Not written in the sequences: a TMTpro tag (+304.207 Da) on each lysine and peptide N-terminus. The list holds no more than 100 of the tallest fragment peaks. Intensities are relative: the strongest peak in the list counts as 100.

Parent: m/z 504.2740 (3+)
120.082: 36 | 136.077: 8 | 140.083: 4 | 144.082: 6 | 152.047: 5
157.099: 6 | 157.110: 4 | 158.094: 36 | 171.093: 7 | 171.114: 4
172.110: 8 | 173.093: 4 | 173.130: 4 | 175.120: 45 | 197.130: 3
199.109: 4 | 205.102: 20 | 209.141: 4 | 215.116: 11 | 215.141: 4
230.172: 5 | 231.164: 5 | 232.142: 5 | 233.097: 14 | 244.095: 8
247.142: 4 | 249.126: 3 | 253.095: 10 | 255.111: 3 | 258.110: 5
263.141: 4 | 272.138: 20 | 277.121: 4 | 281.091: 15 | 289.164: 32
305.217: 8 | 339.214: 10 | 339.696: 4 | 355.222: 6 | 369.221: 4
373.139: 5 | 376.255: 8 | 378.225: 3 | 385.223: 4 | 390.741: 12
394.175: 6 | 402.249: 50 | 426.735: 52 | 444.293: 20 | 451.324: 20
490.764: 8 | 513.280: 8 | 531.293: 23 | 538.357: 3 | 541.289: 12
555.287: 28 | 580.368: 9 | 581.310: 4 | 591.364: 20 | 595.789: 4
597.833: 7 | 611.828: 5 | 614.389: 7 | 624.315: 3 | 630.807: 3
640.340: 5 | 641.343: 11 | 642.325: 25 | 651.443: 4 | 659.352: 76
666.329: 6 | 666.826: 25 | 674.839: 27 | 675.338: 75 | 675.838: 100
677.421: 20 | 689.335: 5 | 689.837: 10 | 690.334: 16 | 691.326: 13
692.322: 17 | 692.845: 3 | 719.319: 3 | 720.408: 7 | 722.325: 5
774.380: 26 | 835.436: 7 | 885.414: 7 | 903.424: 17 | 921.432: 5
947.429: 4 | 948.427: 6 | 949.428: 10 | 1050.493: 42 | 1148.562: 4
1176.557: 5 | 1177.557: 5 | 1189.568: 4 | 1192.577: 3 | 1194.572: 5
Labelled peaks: imm. F at 120.082 | y1-H2O at 157.110 | y1-NH3 at 158.094 | int(LG) at 171.114 | y1 at 175.120 | y2-NH3 at 215.116 | b1 2+ at 231.164 | y2 at 232.142 | int(DQ) at 244.095 | int(FE-CO) at 249.126 | int(QE) at 258.110 | y3-NH3 at 272.138 | int(FE) at 277.121 | y3 at 289.164 | whole tag at 305.217 | b3 2+ at 369.221 | int(EDQ) at 373.139 | y4-NH3 at 385.223 | y4 at 402.249 | b4 2+ at 426.735 | b5 2+ at 490.764 | y5-H2O at 513.280 | y5 at 531.293 | b6 2+ at 555.287 | b2-NH3 at 591.364 | b7 2+ at 611.828 | b8 2+ at 640.340 | y6-H2O at 641.343 | y6-NH3 at 642.325 | y6 at 659.352 | b3-NH3 at 720.408 | y7 at 774.380 | b4-NH3 at 835.436 | y8-H2O at 885.414 | y8 at 903.424 | y9 at 1050.493
Best match: RFEDQELGGR
Confidence: 99%
Other contenders: nothing close
Modified residues: only the fixed ones
Monoisotopic mass: 1509.7860 Da
Precursor mass error: +9.3 ppm
Matched intensity: 50%
Bond coverage: 9 of 9
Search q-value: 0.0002
From protein: Tyrosine-protein kinase BAZ1B (Baz1b, Q9Z277)
Precursor neutral mass: 1509.800 Da
Residues the ladder does not order: none

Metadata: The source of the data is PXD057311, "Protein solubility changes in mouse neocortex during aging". Species of origin: Mus musculus. Sample details: run type: fraction series; material: neocortex; fraction: basic pH fraction 42. The digestion used trypsin. Spectra were recorded on Orbitrap Exploris 480 using HCD fragmentation.